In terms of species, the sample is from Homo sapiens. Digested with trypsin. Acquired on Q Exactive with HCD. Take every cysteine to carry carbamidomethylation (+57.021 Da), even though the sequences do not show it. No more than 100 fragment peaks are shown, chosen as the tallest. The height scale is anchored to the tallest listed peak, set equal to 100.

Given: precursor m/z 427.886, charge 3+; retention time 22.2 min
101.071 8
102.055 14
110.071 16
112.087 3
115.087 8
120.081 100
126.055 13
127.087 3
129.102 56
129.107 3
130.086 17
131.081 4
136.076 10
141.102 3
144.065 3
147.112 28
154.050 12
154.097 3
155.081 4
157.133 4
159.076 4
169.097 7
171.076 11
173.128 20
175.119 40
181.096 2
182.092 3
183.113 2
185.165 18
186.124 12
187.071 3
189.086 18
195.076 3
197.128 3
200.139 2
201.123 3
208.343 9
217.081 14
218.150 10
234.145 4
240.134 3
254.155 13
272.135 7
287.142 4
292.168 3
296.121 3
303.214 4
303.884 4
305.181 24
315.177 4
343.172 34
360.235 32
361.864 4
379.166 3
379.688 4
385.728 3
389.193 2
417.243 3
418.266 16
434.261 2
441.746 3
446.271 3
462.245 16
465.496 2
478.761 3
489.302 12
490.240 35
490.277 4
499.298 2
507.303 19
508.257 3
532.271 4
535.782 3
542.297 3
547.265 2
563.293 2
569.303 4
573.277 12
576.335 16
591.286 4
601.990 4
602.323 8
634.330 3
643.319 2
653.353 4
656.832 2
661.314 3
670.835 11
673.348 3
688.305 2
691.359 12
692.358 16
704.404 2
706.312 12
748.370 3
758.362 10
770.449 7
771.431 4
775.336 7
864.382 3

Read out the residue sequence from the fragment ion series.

From precursor m/z 427.886 and charge 3+, the neutral mass comes to 1280.636 Da.

The y-ion series, read from the C-terminus, with a start of 19.018 (water plus a proton):
y1 147.112: +128.094 = K
y2 218.150: +71.038 = A
y3 305.181: +87.031 = S
y4 418.266: +113.085 = L/I
y5 489.302: +71.036 = A
y6 576.335: +87.033 = S
y7 691.359: +115.024 = D
MH+ - last y ion: 590.28 = an unread stretch

In the b series, reading runs from the N-terminus and begins at a proton (1.007):
b2 272.135: +271.128 = a gap (could be D + R, in either order)
b3 343.172: +71.037 = A
b4 490.240: +147.068 = F
b5 591.286: +101.046 = T
b6 706.312: +115.026 = D
b8 864.382: +158.070 = a gap (could be A + S, or G + T, in either order)

These steps get as far as [gap 271.128]AFTDSALSAK, leaving the gaps open. Leu and Ile weigh the same, so both are written L.

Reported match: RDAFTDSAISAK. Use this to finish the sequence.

271.128: RD, 271.128 by calculation
Peptide mass: 1280.636 Da (calculated).

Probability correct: 99%
Annotated peaks:
120.081  F immonium
129.102  y1-H2O
490.240  b4
343.172  b3
147.112  y1
305.181  y3
130.086  y1-NH3
462.245  a4
418.266  y4
576.335  y6
706.312  b6
691.359  y7
489.302  y5
573.277  b5-H2O
218.150  y2
272.135  b2
775.336  b7-H2O
591.286  b5
315.177  a3
287.142  b5-H2O^2
112.087  R-NH3 immonium
673.348  y7-H2O
201.123  y2-NH3
864.382  b8
200.139  y2-H2O
563.293  a5
688.305  b6-H2O